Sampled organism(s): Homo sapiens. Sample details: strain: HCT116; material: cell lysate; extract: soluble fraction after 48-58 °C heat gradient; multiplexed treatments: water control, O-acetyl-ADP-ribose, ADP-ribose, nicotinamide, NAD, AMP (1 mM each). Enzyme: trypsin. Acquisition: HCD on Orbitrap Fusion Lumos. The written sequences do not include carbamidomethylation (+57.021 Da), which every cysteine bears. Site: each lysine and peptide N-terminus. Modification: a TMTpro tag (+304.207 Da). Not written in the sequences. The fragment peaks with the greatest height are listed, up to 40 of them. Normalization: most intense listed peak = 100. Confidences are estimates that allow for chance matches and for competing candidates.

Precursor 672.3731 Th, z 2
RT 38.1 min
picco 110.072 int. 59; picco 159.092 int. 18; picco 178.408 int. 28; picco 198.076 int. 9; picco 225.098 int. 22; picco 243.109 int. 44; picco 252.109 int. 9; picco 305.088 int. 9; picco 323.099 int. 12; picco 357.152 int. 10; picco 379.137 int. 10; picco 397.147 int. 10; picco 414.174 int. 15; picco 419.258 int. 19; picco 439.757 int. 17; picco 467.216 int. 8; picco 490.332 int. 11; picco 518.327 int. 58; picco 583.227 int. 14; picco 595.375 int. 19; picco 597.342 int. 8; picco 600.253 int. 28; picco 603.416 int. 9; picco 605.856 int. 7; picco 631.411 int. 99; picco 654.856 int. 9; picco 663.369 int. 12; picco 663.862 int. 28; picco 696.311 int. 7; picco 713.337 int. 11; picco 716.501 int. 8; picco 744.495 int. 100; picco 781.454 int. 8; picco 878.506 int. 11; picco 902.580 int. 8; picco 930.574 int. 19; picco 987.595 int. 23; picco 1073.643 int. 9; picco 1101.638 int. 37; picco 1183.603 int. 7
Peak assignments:
243.11,y2
357.15,y3
414.17,y4
600.25,y5
713.34,y6
419.26,b1
518.33,b2
631.41,b3
744.50,b4
930.57,b5
987.60,b6
1101.64,b7
225.10,y2-H2O
397.15,y4-NH3
583.23,y5-NH3
696.31,y6-NH3
490.33,a2
603.42,a3
716.50,a4
902.58,a5
1073.64,a7
663.37,p-H2O++
663.86,p-NH3++
252.11,internal NH
110.07,H immonium
159.09,W immonium
Sequence: NVIIWGNHS (0.99)
Precursor error: -0.1 ppm | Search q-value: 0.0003 | Protein match: Malate dehydrogenase, cytoplasmic (MDH1, P40925) | Location: 180-188 | Cleavage: one end was not made by the enzyme | Residues whose order the peaks leave open: H8-S9